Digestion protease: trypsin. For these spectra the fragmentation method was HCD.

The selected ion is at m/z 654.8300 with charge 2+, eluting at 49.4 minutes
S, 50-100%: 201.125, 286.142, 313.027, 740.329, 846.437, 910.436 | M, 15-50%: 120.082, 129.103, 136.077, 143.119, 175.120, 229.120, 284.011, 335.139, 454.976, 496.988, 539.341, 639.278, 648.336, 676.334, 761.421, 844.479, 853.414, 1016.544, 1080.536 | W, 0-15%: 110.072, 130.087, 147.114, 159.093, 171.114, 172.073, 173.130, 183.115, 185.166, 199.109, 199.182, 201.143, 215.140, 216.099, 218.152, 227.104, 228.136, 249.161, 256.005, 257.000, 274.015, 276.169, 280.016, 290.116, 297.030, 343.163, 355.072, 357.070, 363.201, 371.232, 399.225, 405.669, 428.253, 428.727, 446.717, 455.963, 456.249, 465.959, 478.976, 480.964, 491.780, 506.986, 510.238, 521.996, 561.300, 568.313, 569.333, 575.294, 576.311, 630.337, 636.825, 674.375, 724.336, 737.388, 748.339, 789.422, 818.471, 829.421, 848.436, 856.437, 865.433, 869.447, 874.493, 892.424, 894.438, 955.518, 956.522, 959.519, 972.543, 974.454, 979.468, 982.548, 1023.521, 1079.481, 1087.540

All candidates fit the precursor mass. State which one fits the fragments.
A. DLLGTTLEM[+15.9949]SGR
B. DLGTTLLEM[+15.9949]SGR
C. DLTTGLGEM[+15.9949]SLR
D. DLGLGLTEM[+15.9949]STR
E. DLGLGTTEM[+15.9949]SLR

D, peptide DLGLGLTEM[+15.9949]STR.

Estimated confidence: 99%
Peak labels:
- y1+, 175.120
- a2+, 201.125
- internal-GLG, 228.136
- b2+, 229.120
- y2+, 276.169
- b3+, 286.142
- y3+, 363.201
- a4+, 371.232
- b4+, 399.225
- a5+, 428.253
- y8-H2O++, 446.717
- b5+, 456.249
- y4+, 510.238
- b6+, 569.333
- y5+, 639.278
- y6-CH4SO+, 676.334
- y6+, 740.329
- y8-CH4SO+, 846.437
- y7+, 853.414
- y8-H2O+, 892.424
- y8+, 910.436
- y9-CH4SO+, 959.519
- y10-CH4SO+, 1016.544
- y9+, 1023.521
- y10+, 1080.536